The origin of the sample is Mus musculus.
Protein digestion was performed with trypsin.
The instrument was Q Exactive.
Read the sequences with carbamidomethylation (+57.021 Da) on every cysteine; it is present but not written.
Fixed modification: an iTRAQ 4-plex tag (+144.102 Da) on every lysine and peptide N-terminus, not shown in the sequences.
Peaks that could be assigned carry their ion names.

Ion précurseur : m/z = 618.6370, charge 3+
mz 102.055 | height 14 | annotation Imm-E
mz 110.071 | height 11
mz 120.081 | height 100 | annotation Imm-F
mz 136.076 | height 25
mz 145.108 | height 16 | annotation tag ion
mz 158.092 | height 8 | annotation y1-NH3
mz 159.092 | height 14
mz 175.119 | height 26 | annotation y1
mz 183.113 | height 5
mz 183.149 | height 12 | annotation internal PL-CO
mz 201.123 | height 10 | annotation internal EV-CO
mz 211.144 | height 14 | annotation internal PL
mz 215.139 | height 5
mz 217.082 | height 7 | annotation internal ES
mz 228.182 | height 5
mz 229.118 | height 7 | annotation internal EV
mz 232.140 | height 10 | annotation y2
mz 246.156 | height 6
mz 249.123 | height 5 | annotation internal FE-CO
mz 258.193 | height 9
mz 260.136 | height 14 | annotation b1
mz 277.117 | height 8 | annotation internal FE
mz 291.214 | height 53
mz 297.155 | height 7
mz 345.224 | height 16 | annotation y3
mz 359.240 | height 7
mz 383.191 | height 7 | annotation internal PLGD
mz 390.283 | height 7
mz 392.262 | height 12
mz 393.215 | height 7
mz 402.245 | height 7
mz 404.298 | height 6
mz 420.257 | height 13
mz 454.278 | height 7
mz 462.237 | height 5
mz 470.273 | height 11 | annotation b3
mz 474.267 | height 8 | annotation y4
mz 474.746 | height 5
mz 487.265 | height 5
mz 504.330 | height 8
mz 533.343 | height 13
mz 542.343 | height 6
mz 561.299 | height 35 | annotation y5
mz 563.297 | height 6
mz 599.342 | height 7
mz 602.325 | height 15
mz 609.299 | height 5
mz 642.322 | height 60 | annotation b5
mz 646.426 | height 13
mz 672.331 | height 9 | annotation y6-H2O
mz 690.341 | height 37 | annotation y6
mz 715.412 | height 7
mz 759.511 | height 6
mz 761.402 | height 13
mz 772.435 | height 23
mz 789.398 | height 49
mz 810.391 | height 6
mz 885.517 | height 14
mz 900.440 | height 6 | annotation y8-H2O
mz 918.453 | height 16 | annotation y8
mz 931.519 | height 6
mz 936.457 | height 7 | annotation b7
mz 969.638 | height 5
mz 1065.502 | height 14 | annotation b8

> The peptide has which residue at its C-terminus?
Arginine, i.e. R.

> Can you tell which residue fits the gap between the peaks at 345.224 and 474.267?
The residue mass of glutamate (E) is 129.043, which matches the gap of 129.043.

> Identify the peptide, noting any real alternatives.
DPLGDFFEVESELGR
Chance of being right: 0.99
Competing matches: none in contention

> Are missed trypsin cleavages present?
No, none.

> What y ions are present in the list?
y1, y2, y3, y4, y5, y6 and y8.

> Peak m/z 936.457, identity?
Ion: b7. m/z: 936.457. Corresponds to the first 7 residues (DPLGDFF), charge 1+.